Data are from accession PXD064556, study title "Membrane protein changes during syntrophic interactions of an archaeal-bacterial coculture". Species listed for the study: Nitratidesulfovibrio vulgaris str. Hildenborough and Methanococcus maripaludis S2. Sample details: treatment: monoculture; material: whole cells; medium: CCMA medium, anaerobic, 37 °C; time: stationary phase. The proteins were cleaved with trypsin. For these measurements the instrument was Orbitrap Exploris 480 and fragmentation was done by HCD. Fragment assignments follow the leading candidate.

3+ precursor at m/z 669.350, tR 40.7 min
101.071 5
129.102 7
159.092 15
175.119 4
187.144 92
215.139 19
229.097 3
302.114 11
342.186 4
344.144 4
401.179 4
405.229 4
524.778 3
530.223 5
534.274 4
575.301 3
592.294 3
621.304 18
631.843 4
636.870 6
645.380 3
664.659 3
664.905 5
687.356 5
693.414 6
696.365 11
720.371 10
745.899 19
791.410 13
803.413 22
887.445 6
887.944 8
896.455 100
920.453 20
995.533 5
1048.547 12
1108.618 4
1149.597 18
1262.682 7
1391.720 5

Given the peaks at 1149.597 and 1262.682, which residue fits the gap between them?
Delta = 113.085; match: leucine or isoleucine (L/I) (residue mass 113.084).

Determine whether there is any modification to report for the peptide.
Negative.

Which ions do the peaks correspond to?
175.119 y1, 405.229 y3, 534.274 y4, 621.304 y5, 720.371 y6, 791.410 y7, 920.453 y8, 1048.547 y9, 524.778 y9++, 1149.597 y10, 575.301 y10++, 1262.682 y11, 631.843 y11++, 1391.720 y12, 696.365 y12++, 745.899 y13++, 803.413 y14++, 896.455 y15++, 215.139 b2, 687.356 y12-H2O++, 887.445 y15-H2O++, 887.944 y15-NH3++, 187.144 a2, 302.114 internal WD, 344.144 internal DVE, 401.179 internal WDV, 530.223 internal WDVE, 159.092 W immonium

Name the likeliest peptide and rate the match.
TIWDVELTKEAVSEMVR [near certain]

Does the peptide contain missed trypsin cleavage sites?
The peptide has 1, after K9.

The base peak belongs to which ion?
The signal at m/z 896.455 corresponds to y15++, namely the last 15 residues (WDVELTKEAVSEMVR), charge 2+.

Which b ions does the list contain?
b2.